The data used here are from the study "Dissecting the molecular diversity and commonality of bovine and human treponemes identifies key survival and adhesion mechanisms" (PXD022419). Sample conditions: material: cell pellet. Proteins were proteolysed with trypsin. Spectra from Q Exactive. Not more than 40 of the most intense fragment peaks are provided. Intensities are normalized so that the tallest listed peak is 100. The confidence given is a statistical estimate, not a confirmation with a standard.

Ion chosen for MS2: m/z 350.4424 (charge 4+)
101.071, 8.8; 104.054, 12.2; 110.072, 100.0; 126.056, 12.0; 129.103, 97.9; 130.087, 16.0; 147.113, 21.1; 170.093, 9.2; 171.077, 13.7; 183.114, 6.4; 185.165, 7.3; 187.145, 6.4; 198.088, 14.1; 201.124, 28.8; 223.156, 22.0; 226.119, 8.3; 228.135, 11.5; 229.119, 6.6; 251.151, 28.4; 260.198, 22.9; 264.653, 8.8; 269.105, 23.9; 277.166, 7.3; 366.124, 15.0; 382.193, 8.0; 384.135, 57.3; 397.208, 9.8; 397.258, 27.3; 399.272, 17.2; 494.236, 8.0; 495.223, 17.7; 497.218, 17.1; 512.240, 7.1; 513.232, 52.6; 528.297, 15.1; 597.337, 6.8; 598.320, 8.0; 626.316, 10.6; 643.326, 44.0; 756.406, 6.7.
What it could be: {"QSAKDLIDMHLK": "99%"}
PTMs: none | Chemical formula: C60H103N17O19S | Precursor error: +4.9 ppm | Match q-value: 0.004 | Source protein: Class B acid phosphatase (aphA, A0A0B7GUH3) | Precursor neutral mass: 1397.740 Da | Order taken from the database: Q1-L6
Fragment matches: 147.113 [y1], 260.198 [y2], 397.258 [y3], 528.297 [y4], 264.653 [y4++], 643.326 [y5], 756.406 [y6], 129.103 [y1-H2O], 130.087 [y1-NH3], 198.088 [b2-H2O], 513.232 [b5-NH3], 626.316 [b6-NH3], 101.071 [a1], 201.124 [int DL-CO], 223.156 [int HL-CO], 229.119 [int DL], 251.151 [int HL], 269.105 [int MH], 382.193 [int MHL], 384.135 [int DMH], 497.218 [int IDMH], 104.054 [Imm-M], 110.072 [Imm-H]